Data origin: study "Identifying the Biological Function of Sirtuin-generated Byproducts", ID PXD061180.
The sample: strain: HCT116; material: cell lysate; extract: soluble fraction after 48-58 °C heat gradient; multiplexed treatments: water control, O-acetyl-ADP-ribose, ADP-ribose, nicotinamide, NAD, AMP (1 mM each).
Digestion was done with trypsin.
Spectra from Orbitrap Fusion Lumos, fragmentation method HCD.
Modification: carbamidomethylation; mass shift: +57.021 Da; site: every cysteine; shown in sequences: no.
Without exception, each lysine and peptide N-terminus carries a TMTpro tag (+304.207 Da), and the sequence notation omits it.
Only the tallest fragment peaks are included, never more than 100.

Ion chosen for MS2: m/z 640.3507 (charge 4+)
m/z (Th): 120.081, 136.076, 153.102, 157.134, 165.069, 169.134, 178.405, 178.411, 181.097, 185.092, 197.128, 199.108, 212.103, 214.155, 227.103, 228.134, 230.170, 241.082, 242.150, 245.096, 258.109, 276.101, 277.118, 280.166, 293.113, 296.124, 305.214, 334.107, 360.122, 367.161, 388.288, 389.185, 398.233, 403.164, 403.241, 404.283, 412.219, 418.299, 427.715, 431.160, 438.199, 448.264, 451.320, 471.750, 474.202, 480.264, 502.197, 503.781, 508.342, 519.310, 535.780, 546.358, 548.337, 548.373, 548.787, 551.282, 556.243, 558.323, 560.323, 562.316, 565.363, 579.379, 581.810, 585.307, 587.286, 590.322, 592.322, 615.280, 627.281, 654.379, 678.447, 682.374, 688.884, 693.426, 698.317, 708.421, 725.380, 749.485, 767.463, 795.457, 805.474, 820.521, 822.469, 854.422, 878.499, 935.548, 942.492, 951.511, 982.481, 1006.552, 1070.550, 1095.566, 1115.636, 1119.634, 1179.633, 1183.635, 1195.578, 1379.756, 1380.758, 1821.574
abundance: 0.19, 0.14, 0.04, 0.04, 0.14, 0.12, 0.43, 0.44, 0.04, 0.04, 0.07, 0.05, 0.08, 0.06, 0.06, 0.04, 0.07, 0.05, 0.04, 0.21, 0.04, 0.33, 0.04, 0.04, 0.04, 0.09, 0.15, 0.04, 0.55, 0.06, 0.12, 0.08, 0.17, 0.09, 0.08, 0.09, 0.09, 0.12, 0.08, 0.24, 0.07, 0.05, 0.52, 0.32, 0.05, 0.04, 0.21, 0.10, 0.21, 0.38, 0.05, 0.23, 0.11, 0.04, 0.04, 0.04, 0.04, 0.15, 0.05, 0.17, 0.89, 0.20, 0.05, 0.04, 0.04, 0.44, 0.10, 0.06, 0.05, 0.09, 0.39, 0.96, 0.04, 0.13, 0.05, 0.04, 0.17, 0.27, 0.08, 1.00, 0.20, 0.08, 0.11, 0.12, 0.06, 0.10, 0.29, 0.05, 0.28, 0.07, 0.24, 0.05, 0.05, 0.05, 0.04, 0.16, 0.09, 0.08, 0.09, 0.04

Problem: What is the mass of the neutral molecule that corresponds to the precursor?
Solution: Subtract 1.00728 from the m/z and multiply the result by 4: 2557.374 Da.

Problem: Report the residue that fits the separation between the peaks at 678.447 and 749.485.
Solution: The gap comes to 71.038. The residue that fits is alanine (A), residue mass 71.037.

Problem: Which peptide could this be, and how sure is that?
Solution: {"VDYIM[+15.9949]QLPVPM[+15.9949]DAALNK": 0.99}

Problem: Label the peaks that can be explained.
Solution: [(136.08, "immonium Y"), (169.13, "int. PV-CO"), (197.13, "int. PV"), (214.16, "int. QL-CO"), (228.13, "int. LN"), (242.15, "int. QL"), (245.10, "int. PM[+15.9949]"), (258.11, "int. DAA"), (276.10, "int. M[+15.9949]Q"), (305.21, "whole tag"), (334.11, "int. M[+15.9949]DA"), (360.12, "int. PM[+15.9949]D"), (389.19, "int. IM[+15.9949]Q"), (404.28, "b(1)"), (431.16, "int. PM[+15.9949]DA"), (451.32, "y(1)"), (502.20, "int. PM[+15.9949]DAA"), (519.31, "b(2)"), (548.34, "y(2)-NH3"), (556.24, "int. PVPM[+15.9949]D"), (558.32, "y(8)-CH4SO^2"), (565.36, "y(2)"), (581.81, "y(8)-NH3^2"), (590.32, "y(8)^2"), (615.28, "int. PM[+15.9949]DAAL"), (627.28, "int. PVPM[+15.9949]DA"), (654.38, "a(3)"), (678.45, "y(3)"), (682.37, "b(3)"), (749.49, "y(4)"), (767.46, "a(4)"), (795.46, "b(4)"), (820.52, "y(5)"), (878.50, "b(5)-CH4SO"), (935.55, "y(6)"), (942.49, "b(5)"), (1006.55, "b(6)-CH4SO"), (1070.55, "b(6)"), (1115.64, "y(8)-CH4SO"), (1119.63, "b(7)-CH4SO"), (1179.63, "y(8)"), (1183.64, "b(7)"), (1379.76, "b(9)"), (1380.76, "b(9)+i")]